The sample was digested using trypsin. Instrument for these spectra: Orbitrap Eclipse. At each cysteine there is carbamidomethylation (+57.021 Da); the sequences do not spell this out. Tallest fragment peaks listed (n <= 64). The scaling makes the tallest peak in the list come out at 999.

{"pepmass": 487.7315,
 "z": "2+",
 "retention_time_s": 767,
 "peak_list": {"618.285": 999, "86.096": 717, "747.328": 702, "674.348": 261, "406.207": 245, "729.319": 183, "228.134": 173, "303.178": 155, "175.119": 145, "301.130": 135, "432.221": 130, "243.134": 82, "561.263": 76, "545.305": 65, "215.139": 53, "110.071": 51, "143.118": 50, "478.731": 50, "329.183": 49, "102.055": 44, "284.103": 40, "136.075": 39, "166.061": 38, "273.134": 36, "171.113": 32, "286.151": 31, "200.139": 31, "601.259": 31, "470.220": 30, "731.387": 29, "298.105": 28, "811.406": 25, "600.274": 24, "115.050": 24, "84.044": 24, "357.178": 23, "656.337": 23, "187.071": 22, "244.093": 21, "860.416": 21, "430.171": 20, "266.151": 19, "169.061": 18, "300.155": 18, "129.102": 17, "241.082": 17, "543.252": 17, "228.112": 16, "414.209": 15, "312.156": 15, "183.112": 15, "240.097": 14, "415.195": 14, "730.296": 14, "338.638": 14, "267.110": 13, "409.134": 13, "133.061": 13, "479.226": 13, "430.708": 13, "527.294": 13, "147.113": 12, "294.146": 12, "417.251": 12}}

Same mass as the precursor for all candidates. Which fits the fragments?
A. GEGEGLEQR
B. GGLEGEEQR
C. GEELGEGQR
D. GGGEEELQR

Answer B: GGLEGEEQR. b and y ions with a match: 6 for A, 11 for B, 3 for C and 7 for D.

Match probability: 0.99
Peaks accounted for: 84.044 -> imm(E-H2O), 86.096 -> imm(L/I), 102.055 -> imm(E), 115.050 -> b2, 143.118 -> internal-GL-CO, 169.061 -> internal-EG-H2O, 171.113 -> internal-GL, 175.119 -> y1, 187.071 -> internal-EG, 200.139 -> a3, 215.139 -> internal-LE-CO, 228.134 -> b3, 243.134 -> internal-LE, 286.151 -> y2-NH3, 300.155 -> internal-GLE, 301.130 -> y5-NH3++, 303.178 -> y2, 329.183 -> a4, 357.178 -> b4, 414.209 -> y3-H2O, 415.195 -> y3-NH3, 430.708 -> y7++, 432.221 -> y3, 478.731 -> precursor-H2O++, 543.252 -> y4-H2O, 561.263 -> y4, 600.274 -> y5-H2O, 601.259 -> y5-NH3, 618.285 -> y5, 729.319 -> y6-H2O, 730.296 -> y6-NH3, 747.328 -> y6, 860.416 -> y7
Probably mixed in: YHEQLER [z=2] - 430.171 -> b3, 545.305 -> y4, 674.348 -> y5, 811.406 -> y6